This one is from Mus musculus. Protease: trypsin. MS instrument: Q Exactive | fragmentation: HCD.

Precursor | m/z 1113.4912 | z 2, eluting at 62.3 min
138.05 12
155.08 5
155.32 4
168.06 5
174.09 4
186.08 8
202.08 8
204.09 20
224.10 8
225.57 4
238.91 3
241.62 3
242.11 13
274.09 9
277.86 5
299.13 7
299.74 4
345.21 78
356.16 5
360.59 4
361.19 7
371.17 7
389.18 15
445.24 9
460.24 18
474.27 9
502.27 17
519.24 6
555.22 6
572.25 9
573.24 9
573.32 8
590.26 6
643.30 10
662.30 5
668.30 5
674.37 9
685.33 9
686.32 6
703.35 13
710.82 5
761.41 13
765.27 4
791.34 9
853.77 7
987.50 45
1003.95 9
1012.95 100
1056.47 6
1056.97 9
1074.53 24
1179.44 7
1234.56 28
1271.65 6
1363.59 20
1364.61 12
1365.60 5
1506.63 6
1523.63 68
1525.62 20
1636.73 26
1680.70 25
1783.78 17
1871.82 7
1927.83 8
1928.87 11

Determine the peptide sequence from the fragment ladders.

The precursor's neutral mass is 2224.968 Da, given m/z 1113.4912 and charge 2+.

Reading from the C-terminal end, the y series starts at water plus a proton (19.018):
y ion 345.21: +326.19 = a stretch that the mass alone does not identify
y ion 460.24: +115.03 = D
y ion 573.32: +113.08 = L/I
y ion 674.37: +101.05 = T
y ion 761.41: +87.04 = S
y ion 987.50: +226.09 = maybe E + P; order not shown
y ion 1074.53: +87.03 = S
y ion 1234.56: +160.03 = C(+57.02)
y ion 1363.59: +129.03 = E
y ion 1523.63: +160.04 = C(+57.02)
y ion 1636.73: +113.10 = L/I
y ion 1783.78: +147.05 = F
y ion 1927.83: +144.05 = maybe G + S; order not shown
Mass difference, last y ion to MH+: 298.15 = a stretch that the mass alone does not identify

Start at 1.007 (a proton) and follow the b series from the N-terminus:
b2 202.08: +201.07 = maybe N + S; order not shown
b3 299.13: +97.05 = P
b4 356.16: +57.03 = G
b6 590.26: +234.10 = maybe A + Y, or F + S, or H + P; order not shown
b7 703.35: +113.09 = L/I

b 356.16 plus y 1783.78 differs from the neutral mass plus two protons by 87.04 = S

Combined: <201.07>PGSFLC(cam)EC(cam)S<226.09>STLD<326.19>. These steps give only the mass of each gap. L stands for leucine or isoleucine, which have the same mass.

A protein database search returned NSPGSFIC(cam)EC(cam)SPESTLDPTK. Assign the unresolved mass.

201.07 = NS (calculated 201.075)
226.09 = PE (calculated 226.095)
326.19 = PTK (calculated 326.195)
The whole peptide comes to 2224.962 Da, against 2224.968 measured.

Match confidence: 0.99
Ion assignments:
- 345.21: y3
- 460.24: y4
- 573.32: y5
- 674.37: y6
- 761.41: y7
- 987.50: y9
- 1074.53: y10
- 1234.56: y11
- 1363.59: y12
- 1523.63: y13
- 1636.73: y14
- 1783.78: y15
- 1927.83: y17
- 1012.95: y18²⁺
- 1056.47: y19²⁺
- 202.08: b2
- 299.13: b3
- 356.16: b4
- 590.26: b6
- 703.35: b7
- 1506.63: y13-NH3
- 1003.95: y18-H2O²⁺
- 572.25: b6-H2O
- 573.24: b6-NH3
- 685.33: b7-H2O
- 686.32: b7-NH3
- 174.09: a2
- 155.08: int. PG
- 224.10: int. SPG-H2O
- 242.11: int. SPG
- 389.18: int. PGSF
- 502.27: int. PGSFI
- 662.30: int. PGSFIC(cam)
- 1056.97: y19²⁺ isotope